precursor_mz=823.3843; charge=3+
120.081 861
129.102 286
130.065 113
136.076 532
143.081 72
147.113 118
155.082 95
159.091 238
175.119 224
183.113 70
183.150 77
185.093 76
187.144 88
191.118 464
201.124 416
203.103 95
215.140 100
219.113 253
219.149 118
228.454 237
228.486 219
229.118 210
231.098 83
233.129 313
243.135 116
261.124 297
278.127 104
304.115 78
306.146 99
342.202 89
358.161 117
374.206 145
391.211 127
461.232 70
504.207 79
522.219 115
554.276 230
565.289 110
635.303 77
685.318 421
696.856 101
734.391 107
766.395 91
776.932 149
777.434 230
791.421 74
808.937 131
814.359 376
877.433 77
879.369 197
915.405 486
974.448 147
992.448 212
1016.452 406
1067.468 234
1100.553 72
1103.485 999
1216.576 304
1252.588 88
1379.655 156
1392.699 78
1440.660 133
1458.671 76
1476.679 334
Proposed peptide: AFSSEIEDLPYLSTTEMYLCR (confidence 0.99)
Elemental formula: C109H166N24O37S2
Precursor error: +1.0 ppm
Share of listed intensity explained: 72%
Protein: Male-specific lethal 1 homolog (MSL1, Q68DK7)
Position in protein: 415-435
Order not shown by the fragments: A1-F2, S4-E5, E7-D8, P10-Y11
Interpreted peaks: F immonium (120.081), Y immonium (136.076), y1+ (175.119), internal-LS-H2O (183.113), internal-TT-H2O (185.093), a2+ (191.118), internal-LS (201.124), internal-TT (203.103), internal-EI-CO (215.140), b2+ (219.113), internal-DL (229.118), internal-TE (231.098), internal-PY-CO (233.129), internal-EI (243.135), internal-PY (261.124), y2+ (278.127), internal-SSE (304.115), b3+ (306.146), internal-IED (358.161), internal-LPY (374.206), y3+ (391.211), b5-H2O+ (504.207), b5+ (522.219), y4+ (554.276), b6+ (635.303), y5+ (685.318), y6+ (814.359), b8+ (879.369), y7+ (915.405), b9-H2O+ (974.448), b9+ (992.448), y8+ (1016.452), y9+ (1103.485), y10+ (1216.576), b11+ (1252.588), y12-H2O+ (1458.671), y12+ (1476.679)

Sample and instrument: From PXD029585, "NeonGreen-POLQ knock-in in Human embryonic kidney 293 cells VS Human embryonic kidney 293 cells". Species of origin: Homo sapiens. Nuclear extracts (5 mg) immunoprecipitated with mNeonGreen-Trap magnetic agarose beads, on-bead trypsin/LysC digestion, C18 StageTip desalting; label-free nanoLC-MS/MS on Orbitrap Exploris 480. Conditions of this sample: strain: HEK-293T; material: nuclear extract; extract: mNeonGreen-Trap immunoprecipitation. Proteins were subjected to digestion with trypsin. Which instrument and fragmentation? Orbitrap Exploris 480 and HCD.